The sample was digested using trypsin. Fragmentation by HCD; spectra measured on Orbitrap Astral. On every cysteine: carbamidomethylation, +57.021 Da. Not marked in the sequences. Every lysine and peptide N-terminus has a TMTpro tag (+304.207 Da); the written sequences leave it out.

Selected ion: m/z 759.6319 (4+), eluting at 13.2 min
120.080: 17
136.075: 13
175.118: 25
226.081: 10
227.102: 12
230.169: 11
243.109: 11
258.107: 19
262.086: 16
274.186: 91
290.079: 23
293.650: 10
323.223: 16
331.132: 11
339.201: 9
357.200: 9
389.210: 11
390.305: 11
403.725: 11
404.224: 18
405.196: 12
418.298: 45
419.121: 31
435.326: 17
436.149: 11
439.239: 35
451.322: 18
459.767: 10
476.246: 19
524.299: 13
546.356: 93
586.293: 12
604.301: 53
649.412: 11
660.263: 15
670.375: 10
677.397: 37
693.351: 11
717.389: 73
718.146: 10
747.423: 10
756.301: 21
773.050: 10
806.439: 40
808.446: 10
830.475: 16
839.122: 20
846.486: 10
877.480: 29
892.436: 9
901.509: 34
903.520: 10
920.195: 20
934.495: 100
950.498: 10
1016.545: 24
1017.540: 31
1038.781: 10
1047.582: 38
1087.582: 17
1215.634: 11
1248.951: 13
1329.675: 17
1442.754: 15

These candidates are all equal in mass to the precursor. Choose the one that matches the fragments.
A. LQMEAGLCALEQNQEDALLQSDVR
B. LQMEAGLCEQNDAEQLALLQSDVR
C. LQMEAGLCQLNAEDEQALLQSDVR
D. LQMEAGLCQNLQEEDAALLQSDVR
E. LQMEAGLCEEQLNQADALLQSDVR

Which one? E, LQMEAGLCEEQLNQADALLQSDVR.

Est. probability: 0.99
Peak annotations: y(1) 175.118 | internal NQ 243.109 | internal EQ 258.107 | internal CE-CO 262.086 | y(2) 274.186 | internal CE 290.079 | y(5)-H2O++ 293.650 | y(3) 389.210 | a(1) 390.305 | b(1) 418.298 | internal CEE 419.121 | y(4) 476.246 | b(2) 546.356 | y(5)-H2O 586.293 | y(5) 604.301 | a(3) 649.412 | b(3) 677.397 | y(6) 717.389 | b(4) 806.439 | y(7) 830.475 | b(5) 877.480 | y(8) 901.509 | b(6) 934.495 | y(9) 1016.545 | b(7) 1047.582 | y(10) 1087.582 | y(11) 1215.634 | y(12) 1329.675 | y(13) 1442.754